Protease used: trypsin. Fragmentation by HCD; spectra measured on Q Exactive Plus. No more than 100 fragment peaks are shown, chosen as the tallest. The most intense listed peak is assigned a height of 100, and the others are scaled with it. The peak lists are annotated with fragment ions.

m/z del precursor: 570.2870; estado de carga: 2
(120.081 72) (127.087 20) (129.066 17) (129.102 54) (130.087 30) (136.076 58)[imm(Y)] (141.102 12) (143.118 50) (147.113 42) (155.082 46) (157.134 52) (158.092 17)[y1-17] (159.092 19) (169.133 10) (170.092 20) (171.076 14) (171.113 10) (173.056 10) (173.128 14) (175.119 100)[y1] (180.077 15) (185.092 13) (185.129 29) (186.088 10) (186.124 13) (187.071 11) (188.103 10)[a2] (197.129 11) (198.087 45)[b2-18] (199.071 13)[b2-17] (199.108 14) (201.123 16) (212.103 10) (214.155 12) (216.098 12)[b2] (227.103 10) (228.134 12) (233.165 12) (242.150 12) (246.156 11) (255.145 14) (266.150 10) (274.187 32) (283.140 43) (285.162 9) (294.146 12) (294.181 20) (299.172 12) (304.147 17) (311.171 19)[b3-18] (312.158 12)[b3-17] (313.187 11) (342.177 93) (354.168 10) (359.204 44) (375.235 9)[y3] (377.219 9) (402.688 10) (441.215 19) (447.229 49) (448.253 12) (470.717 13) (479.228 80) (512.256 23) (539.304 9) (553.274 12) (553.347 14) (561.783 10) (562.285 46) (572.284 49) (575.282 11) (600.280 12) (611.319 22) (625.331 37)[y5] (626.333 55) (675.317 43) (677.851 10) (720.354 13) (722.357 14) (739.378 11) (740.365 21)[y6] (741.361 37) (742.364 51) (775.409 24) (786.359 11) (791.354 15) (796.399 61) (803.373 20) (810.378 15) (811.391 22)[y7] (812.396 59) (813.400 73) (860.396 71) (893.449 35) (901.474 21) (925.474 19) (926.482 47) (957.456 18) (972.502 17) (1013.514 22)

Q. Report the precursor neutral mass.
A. With 1.00728 as the proton mass, (m/z − 1.00728) × 2 = 1138.559 Da.

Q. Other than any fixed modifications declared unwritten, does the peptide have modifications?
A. None.

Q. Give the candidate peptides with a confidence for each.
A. QSIADSYSIR
Match probability: 0.99

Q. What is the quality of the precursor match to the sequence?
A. The theoretical value, m/z 570.2882, yields a relative error of -2.1 ppm.

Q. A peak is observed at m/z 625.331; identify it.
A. That's y5 at m/z 625.331, in other words the last 5 residues (SYSIR), charge 1+.